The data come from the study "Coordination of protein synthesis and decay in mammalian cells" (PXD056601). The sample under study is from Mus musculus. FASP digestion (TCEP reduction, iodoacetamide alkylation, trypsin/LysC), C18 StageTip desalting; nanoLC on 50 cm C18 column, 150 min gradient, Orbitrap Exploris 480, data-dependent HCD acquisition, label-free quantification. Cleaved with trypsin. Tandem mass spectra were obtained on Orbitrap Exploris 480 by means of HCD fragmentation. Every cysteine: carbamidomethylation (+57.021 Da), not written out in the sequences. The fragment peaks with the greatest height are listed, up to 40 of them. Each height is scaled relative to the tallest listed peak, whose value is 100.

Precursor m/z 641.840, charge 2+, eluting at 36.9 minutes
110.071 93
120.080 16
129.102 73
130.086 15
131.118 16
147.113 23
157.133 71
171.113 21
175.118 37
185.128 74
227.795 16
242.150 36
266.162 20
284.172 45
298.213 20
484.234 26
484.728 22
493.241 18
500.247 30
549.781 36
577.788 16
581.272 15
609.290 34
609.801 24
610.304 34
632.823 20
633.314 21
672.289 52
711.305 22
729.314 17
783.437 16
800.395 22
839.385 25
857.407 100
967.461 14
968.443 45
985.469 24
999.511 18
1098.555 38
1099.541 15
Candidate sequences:
- ALLQGKGDSEHK (confidence 99%)
Calculated mass: 1281.6677 Da; Intensity explained: 73%; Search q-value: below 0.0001; Order taken from the database: A1-L2, G7-D8, S9-E10
Fragment annotation:
110.071 93 imm H
120.080 16 ?
129.102 73 y1-H2O
130.086 15 y1-NH3
131.118 16 ?
147.113 23 y1
157.133 71 a2
171.113 21 ?
175.118 37 ?
185.128 74 b2
227.795 16 ?
242.150 36 int. LQ
266.162 20 y2-H2O
284.172 45 y2
298.213 20 b3
484.234 26 y9-H2O++
484.728 22 y9-NH3++
493.241 18 y9++
500.247 30 y4
549.781 36 y10++
577.788 16 ?
581.272 15 ?
609.290 34 ?
609.801 24 ?
610.304 34 ?
632.823 20 ?
633.314 21 ?
672.289 52 y6
711.305 22 ?
729.314 17 ?
783.437 16 b8
800.395 22 y7
839.385 25 ?
857.407 100 y8
967.461 14 y9-H2O
968.443 45 y9-NH3
985.469 24 y9
999.511 18 b10
1098.555 38 y10
1099.541 15 ?